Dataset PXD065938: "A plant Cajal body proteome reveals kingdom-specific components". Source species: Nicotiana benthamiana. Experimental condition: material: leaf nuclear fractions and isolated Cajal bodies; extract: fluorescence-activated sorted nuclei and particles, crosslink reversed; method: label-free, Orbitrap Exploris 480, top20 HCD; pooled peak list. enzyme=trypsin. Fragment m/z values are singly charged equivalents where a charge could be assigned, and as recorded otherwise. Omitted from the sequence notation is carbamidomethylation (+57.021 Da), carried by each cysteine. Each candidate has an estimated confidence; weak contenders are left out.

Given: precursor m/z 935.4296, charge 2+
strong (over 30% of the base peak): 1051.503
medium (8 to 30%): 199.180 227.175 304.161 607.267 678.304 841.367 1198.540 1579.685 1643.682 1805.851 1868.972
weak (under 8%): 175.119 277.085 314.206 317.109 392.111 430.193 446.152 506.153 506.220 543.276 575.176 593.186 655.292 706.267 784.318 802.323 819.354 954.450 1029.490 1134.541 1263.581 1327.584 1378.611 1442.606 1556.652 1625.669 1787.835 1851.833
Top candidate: unknown